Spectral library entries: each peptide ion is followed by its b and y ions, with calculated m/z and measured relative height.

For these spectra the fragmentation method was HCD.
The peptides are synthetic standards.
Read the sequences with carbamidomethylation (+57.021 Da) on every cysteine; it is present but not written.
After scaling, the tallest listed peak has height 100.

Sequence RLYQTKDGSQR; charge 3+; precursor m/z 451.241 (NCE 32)
```
175.119 [16] <y1>
270.192 [5] <b2>
303.178 [3] <y2>
345.680 [4] <y6²⁺>
390.210 [4] <y3>
433.256 [27] <b3>
447.231 [56] <y4>
453.246 [10] <b7²⁺>
561.314 [26] <b4>
562.258 [100] <y5>
662.362 [18] <b5>
690.353 [15] <y6>
791.401 [7] <y7>
```

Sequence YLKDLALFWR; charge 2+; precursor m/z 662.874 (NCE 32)
```
175.119 [10] <y1>
277.155 [10] <b2>
361.198 [7] <y2>
405.250 [2] <b3>
508.267 [15] <y3>
520.277 [13] <b4>
524.801 [56] <y8²⁺>
581.343 [14] <y9²⁺>
621.351 [24] <y4>
633.361 [5] <b5>
692.388 [41] <y5>
704.398 [3] <b6>
805.472 [49] <y6>
817.482 [2] <b7>
920.499 [100] <y7>
964.550 [1] <b8>
1048.594 [60] <y8>
1161.678 [6] <y9>
```

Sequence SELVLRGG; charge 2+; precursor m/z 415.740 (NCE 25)
```
217.082 [61] <b2>
289.162 [6] <y3>
307.703 [6] <y6²⁺>
330.166 [19] <b3>
402.246 [42] <y4>
429.234 [3] <b4>
501.314 [55] <y5>
614.398 [100] <y6>
698.420 [1] <b6>
743.441 [2] <y7>
```

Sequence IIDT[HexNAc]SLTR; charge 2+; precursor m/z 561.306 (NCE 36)
```
175.119 [100] <y1>
227.175 [58] <b2>
276.167 [22] <y2>
342.202 [26] <b3>
389.251 [15] <y3>
476.283 [41] <y4>
780.410 [14] <y5>
895.437 [55] <y6>
```

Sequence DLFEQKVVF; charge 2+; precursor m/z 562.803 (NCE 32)
```
166.086 [100] <y1>
229.118 [40] <b2>
265.155 [31] <y2>
376.187 [12] <b3>
620.377 [14] <y5>
633.288 [8] <b5>
749.419 [25] <y6>
761.383 [14] <b6>
860.451 [45] <b7>
896.488 [21] <y7>
959.520 [17] <b8>
```

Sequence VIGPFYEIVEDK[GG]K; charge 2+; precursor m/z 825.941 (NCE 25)
```
147.113 [3] <y1>
213.160 [10] <b2>
270.181 [5] <b3>
389.251 [13] <y2>
504.278 [7] <y3>
514.302 [2] <b5>
633.320 [12] <y4>
642.827 [2] <y9²⁺>
677.366 [6] <b6>
691.354 [37] <y10²⁺>
719.864 [100] <y11²⁺>
732.389 [18] <y5>
776.406 [14] <y12²⁺>
806.408 [7] <b7>
845.473 [17] <y6>
919.492 [5] <b8>
974.515 [19] <y7>
1018.561 [3] <b9>
1137.579 [15] <y8>
1147.603 [2] <b10>
1262.630 [3] <b11>
1284.647 [5] <y9>
1381.700 [6] <y10>
1438.721 [24] <y11>
```

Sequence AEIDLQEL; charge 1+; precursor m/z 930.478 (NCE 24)
```
132.102 [3] <y1>
201.087 [6] <b2>
261.145 [2] <y2>
314.171 [7] <b3>
389.203 [45] <y3>
429.198 [41] <b4>
502.287 [13] <y4>
542.282 [53] <b5>
617.314 [12] <y5>
670.341 [82] <b6>
730.398 [16] <y6>
799.383 [100] <b7>
```

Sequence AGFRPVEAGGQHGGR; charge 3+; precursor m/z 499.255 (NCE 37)
```
129.066 [12] <b2>
175.119 [16] <y1>
213.614 [71] <y4²⁺>
216.621 [6] <b4²⁺>
232.140 [9] <y2>
265.148 [12] <b5²⁺>
289.162 [100] <y3>
306.154 [13] <y6²⁺>
314.682 [4] <b6²⁺>
334.665 [28] <y7²⁺>
370.183 [21] <y8²⁺>
379.203 [13] <b7²⁺>
414.722 [6] <b8²⁺>
426.221 [95] <y4>
432.235 [30] <b4>
434.705 [3] <y9²⁺>
443.233 [6] <b9²⁺>
471.743 [3] <b10²⁺>
484.239 [2] <y10²⁺>
532.765 [10] <y11²⁺>
554.279 [12] <y5>
604.302 [2] <b12²⁺>
610.816 [3] <y12²⁺>
611.301 [27] <y6>
628.357 [37] <b6>
668.322 [56] <y7>
684.350 [10] <y13²⁺>
712.861 [38] <y14²⁺>
739.359 [30] <y8>
757.399 [76] <b7>
828.436 [14] <b8>
868.402 [15] <y9>
885.458 [15] <b9>
942.479 [29] <b10>
967.470 [3] <y10>
1064.523 [5] <y11>
1070.538 [23] <b11>
```